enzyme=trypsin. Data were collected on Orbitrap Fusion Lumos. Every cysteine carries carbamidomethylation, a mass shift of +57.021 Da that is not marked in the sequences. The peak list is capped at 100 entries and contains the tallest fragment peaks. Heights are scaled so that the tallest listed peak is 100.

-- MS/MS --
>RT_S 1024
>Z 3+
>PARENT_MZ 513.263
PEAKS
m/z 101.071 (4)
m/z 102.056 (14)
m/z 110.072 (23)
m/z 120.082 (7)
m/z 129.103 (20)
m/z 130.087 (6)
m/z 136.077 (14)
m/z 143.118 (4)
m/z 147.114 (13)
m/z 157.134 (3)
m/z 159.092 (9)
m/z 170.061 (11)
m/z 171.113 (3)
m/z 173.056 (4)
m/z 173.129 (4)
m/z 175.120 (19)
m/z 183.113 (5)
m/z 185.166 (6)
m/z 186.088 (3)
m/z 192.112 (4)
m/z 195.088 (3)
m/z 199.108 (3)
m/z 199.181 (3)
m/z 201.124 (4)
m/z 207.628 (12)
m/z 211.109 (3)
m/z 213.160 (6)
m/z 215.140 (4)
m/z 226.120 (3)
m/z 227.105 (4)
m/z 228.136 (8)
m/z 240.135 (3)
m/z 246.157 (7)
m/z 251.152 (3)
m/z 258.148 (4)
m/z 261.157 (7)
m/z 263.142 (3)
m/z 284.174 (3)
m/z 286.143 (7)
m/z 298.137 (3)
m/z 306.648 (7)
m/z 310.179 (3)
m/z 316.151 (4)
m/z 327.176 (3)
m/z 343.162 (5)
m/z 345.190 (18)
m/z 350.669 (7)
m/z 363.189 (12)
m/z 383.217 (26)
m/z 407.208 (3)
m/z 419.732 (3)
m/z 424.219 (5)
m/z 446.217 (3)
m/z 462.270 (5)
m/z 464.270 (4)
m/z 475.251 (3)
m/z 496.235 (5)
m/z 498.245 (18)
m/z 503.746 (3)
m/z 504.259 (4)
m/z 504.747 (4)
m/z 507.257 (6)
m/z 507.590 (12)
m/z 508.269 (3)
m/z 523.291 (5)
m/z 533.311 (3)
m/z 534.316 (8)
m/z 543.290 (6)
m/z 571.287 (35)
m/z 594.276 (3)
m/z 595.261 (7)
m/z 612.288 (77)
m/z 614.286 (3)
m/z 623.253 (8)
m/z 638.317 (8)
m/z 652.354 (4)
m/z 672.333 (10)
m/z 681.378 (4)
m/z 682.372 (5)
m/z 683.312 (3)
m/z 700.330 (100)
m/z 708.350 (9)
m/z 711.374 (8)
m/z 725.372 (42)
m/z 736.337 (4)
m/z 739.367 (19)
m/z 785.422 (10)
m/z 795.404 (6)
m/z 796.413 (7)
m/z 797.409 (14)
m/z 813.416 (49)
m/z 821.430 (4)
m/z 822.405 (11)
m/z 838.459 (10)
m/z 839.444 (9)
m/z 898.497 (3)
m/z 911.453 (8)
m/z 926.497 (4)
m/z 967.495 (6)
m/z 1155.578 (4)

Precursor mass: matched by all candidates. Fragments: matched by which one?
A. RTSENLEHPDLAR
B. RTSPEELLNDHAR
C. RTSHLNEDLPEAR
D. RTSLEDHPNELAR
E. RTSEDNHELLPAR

Best fit: B
Matches among the b and y ions: 3 for A, 21 for B, 3 for C, 3 for D and 3 for E.

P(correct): 0.99
Annotated peaks: {"E immonium": 102.056, "H immonium": 110.072, "y1": 175.120, "y3 2+": 192.112, "int. PE-CO": 199.108, "int. PE": 227.105, "int. LN": 228.136, "y2": 246.157, "b5 2+": 286.143, "y5-NH3 2+": 298.137, "y5 2+": 306.648, "b3-H2O": 327.176, "int. LND": 343.162, "b3": 345.190, "b6 2+": 350.669, "y6 2+": 363.189, "y3": 383.217, "b7 2+": 407.208, "y7 2+": 419.732, "y8-H2O 2+": 475.251, "y4": 498.245, "parent-H2O 3+": 507.257, "parent-NH3 3+": 507.590, "a5": 543.290, "b5": 571.287, "y5-H2O": 594.276, "y5-NH3": 595.261, "y5": 612.288, "a6": 672.333, "b6": 700.330, "y6-NH3": 708.350, "y6": 725.372, "a7": 785.422, "b7-H2O": 795.404, "b7": 813.416, "y7-NH3": 821.430, "y7": 838.459, "b8": 926.497, "y8": 967.495, "b10": 1155.578}